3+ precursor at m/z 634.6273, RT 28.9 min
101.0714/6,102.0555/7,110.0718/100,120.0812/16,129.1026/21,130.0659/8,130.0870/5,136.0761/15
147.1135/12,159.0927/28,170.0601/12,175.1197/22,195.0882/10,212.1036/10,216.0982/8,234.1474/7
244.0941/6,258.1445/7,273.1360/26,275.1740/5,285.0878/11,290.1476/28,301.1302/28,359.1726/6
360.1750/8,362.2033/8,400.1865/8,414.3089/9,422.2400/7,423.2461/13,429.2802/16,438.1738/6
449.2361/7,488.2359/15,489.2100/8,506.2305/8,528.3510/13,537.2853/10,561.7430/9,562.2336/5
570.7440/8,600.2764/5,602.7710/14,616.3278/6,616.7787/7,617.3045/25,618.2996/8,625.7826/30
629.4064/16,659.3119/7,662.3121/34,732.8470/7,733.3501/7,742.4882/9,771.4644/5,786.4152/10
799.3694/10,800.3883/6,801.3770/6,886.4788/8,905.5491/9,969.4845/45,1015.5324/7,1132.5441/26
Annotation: 175.1197 -> y1 +R; 290.1476 -> y2 +D; 662.3121 -> y6; 799.3694 -> y7 +H; 400.1865 -> y7++; 602.7710 -> y11++; 659.3119 -> y12++ +L; 732.8470 -> y13++ +F; 801.3770 -> y14++ +H; 244.0941 -> b2 +NE; 438.1738 -> b4 +GH; 216.0982 -> a2; 258.1445 -> internal LGS; 102.0555 -> immonium E; 110.0718 -> immonium H; 120.0812 -> immonium F; 733.3501 -> y13++ isotope
Best candidate: NEGHFLGSNFHGVTDDR
Confidence: 99%
Formula: C81H116N26O28; Mass error: +7.8 ppm; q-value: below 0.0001; Protein: Mitofusin FZO1 (FZO1, P38297); Taxon: Saccharomyces cerevisiae; Precursor neutral mass: 1900.860 Da

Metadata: The specimen is from Saccharomyces cerevisiae. Sample details: material: mitochondria; genotype: fmp40 deletion; method: Orbitrap Exploris 480, DDA positive mode. Enzyme: trypsin. Which fragmentation method? HCD.